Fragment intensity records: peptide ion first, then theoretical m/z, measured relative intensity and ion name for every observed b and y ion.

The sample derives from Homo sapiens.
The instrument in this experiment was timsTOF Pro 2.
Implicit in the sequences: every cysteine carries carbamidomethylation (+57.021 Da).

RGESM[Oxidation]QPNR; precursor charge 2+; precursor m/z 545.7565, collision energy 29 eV
343.172; 45 "b3+" / 386.215; 44 "y3+" / 514.273; 100 "y4+" / 705.298; 31 "b6+" / 748.341; 26 "y6+" / 934.405; 11 "y8+"

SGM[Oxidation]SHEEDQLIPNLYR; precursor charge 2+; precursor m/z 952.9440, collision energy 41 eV
338.182; 51 "y2+" / 516.187; 100 "b5+" / 565.309; 47 "y4+" / 645.230; 23 "b6+" / 662.362; 96 "y5+" / 774.272; 49 "b7+" / 775.446; 96 "y6+" / 889.299; 21 "b8+" / 1017.358; 53 "b9+" / 1243.526; 51 "b11+"

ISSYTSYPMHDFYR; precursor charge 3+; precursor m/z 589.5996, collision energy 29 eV
288.155; 77 "b3+" / 369.172; 44 "y5++" / 483.219; 95 "y7++" / 485.251; 11 "y3+" / 564.750; 42 "y8++" / 584.261; 27 "b10++" / 600.278; 11 "y4+" / 608.266; 48 "y9++" / 658.790; 61 "y10++" / 737.337; 31 "y5+"
740.322; 51 "y11++" / 783.838; 73 "y12++" / 827.354; 67 "y13++" / 868.377; 44 "y6+" / 965.430; 100 "y7+" / 1128.493; 11 "y8+" / 1215.525; 28 "y9+"